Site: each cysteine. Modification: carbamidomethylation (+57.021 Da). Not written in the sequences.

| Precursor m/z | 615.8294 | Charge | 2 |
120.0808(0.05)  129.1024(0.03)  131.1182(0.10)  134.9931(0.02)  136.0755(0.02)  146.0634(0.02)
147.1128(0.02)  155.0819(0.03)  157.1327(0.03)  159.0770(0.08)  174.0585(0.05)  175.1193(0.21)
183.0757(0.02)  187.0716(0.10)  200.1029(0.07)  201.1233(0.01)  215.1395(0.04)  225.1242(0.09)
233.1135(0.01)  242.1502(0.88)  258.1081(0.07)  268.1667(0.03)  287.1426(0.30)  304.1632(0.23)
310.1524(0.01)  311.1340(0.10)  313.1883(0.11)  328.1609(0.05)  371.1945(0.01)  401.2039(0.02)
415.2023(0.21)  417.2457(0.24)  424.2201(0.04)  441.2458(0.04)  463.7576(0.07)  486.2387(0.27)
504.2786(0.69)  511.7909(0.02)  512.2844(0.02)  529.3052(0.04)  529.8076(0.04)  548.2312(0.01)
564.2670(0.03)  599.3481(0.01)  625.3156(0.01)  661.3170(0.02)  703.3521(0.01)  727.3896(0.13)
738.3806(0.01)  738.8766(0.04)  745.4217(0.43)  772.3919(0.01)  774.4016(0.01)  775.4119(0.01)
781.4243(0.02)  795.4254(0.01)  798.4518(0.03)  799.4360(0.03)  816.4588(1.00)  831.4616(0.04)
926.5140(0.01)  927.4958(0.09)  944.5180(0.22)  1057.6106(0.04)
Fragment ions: {"a1": 146.0634, "b1": 174.0585, "y1": 175.1193, "int(QA)": 200.1029, "int(LS)": 201.1233, "int(LQ)": 242.1502, "b2": 287.1426, "y2": 304.1632, "int(LQA)": 313.1883, "int(QAQ)": 328.1609, "b3": 415.2023, "y3": 417.2457, "int(LQAQ)": 441.2458, "y8-H2O^2+": 463.7576, "b4": 486.2387, "y4": 504.2786, "y9^2+": 529.3052, "y9^2+ M+1": 529.8076, "y5-H2O": 599.3481, "y6": 745.4217, "y7-H2O": 798.4518, "y7-NH3": 799.4360, "y7": 816.4588, "y8-H2O": 926.5140, "b8": 927.4958, "y8": 944.5180, "y9": 1057.6106}
Peptide: (+42.01)-MLQAQLSLER
Assignment confidence: 0.99
Also possible: none
Mods: acetylation on the N-terminus
Chemical formula: C52H91N15O17S
Share of listed intensity explained: 80%
Bond coverage: 8 of 9
Measured neutral mass: 1229.644 Da
Stretches of unproven order: Q5-L6

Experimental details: Material from Homo sapiens was analysed. Fragmentation | HCD.